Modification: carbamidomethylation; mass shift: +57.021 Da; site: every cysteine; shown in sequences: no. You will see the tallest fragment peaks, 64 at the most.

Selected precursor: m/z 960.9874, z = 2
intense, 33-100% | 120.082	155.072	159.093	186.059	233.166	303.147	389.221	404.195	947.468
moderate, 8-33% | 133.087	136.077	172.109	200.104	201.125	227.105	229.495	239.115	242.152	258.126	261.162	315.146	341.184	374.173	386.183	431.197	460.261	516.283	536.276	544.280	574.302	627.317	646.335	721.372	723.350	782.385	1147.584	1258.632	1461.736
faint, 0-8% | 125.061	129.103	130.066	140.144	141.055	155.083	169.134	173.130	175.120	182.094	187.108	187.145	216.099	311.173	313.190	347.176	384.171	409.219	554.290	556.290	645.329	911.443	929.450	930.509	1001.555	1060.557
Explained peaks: y2 (303.15) | y3 (404.20) | y5 (574.30) | y6 (721.37) | y8 (947.47) | y9 (1060.56) | y10 (1147.58) | y12 (1461.74) | b2 (261.16) | b3 (389.22) | b4 (460.26) | b5 (646.34) | y3-H2O (386.18) | y5-H2O (556.29) | y8-H2O (929.45) | a2 (233.17) | internal-QA-CO (172.11) | internal-SL-CO (173.13) | internal-QA (200.10) | internal-SL (201.13) | internal-QS (216.10) | internal-PE (227.11) | internal-TH (239.12) | internal-IQ (242.15) | internal-AW (258.13) | internal-IQA (313.19) | internal-WQ (315.15) | internal-PEF (374.17) | internal-GITH (409.22) | internal-PEFG (431.20) | internal-PEFGI (544.28) | internal-PEFGIT (645.33) | Imm-F (120.08) | Imm-W (159.09)
Best hit: FIQAWQSLPEFGITHF (prob. 99%)
Mods: none
Chemical formula: C94H129N21O23
Theoretical neutral mass: 1919.9570 Da
Backbone bonds with an ion: 11 of 15
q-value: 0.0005
Protein's organism: Homo sapiens
Precursor neutral mass: 1919.960 Da
Termini: one end was not made by the enzyme
Residues the ladder does not order: F1-I2, P9-E10, G12-I13, H15-F16

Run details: Biological source: Homo sapiens. Conditions of this sample: strain: Jurkat clone E6-1; material: cells; medium: RPMI-1640 with 10% FBS. Digest: trypsin. Run on Q Exactive. Peaks come from MaxQuant's processed lists, in which most multiply charged fragments are given as 1+.